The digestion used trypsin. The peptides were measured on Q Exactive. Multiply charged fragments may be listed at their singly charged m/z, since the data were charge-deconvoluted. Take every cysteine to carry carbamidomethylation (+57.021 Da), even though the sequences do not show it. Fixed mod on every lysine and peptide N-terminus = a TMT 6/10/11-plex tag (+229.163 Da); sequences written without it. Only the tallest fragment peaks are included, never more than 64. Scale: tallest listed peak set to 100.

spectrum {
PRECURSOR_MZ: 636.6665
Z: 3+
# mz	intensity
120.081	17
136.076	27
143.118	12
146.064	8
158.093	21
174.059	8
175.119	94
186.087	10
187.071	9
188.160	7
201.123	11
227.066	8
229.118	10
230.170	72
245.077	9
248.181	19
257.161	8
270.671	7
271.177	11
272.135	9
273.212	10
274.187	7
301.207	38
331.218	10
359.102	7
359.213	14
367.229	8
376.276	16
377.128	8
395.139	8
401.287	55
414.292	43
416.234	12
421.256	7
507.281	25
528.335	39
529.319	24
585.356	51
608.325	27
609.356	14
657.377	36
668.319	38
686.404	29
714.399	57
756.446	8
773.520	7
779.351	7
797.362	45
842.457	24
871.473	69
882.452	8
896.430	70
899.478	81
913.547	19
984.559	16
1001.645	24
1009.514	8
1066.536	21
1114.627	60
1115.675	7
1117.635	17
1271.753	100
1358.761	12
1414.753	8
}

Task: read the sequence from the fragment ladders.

Given a precursor m/z of 636.6665 and a charge of 3+, the neutral mass equals 1906.978 Da.

y-ion series, C-terminus onward, starting at 19.018 (water plus a proton):
y1 175.119: +156.101 = R
y2 274.187: +99.068 = V
y3 421.256: +147.069 = F
y5 668.319: +247.063 = a gap consistent with C(+57.02) + S
y6 797.362: +129.043 = E
y7 896.430: +99.068 = V
y8 1009.514: +113.084 = L/I
y9 1066.536: +57.022 = G
End of the y ladder to MH+: 841.45 = an open gap

b ladder, read from the N-terminal end, beginning with a proton (1.007):
b1 301.207: +300.200 = A with the terminal +229.16
b2 414.292: +113.085 = L/I
b3 528.335: +114.043 = N
b4 585.356: +57.021 = G
b5 714.399: +129.043 = E
b6 842.457: +128.058 = Q
b7 899.478: +57.021 = G

Sequence with mass gaps: ALNGEQGLVE{247.063}FVR. I and L are not distinguished.

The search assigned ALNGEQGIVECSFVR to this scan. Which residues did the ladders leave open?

Gap 247.063 -> C[Carbamidomethyl]S (247.063)
Total: 1906.977 Da calculated, 1906.978 Da from the precursor.

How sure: 0.99
Assignments: 120.08 [imm(F)]; 158.09 [y1-NH3]; 175.12 [y1]; 186.09 [QG internal]; 187.07 [GE internal]; 201.12 [VE-CO internal]; 229.12 [VE internal]; 230.17 [cleaved tag]; 257.16 [y2-NH3]; 273.21 [a1]; 274.19 [y2]; 301.21 [b1]; 377.13 [CSF-H2O internal]; 395.14 [CSF internal]; 414.29 [b2]; 421.26 [y3]; 528.34 [b3]; 585.36 [b4]; 668.32 [y5]; 686.40 [a5]; 714.40 [b5]; 779.35 [y6-H2O]; 797.36 [y6]; 842.46 [b6]; 882.45 [b7-NH3]; 896.43 [y7]; 899.48 [b7]; 1009.51 [y8]; 1066.54 [y9]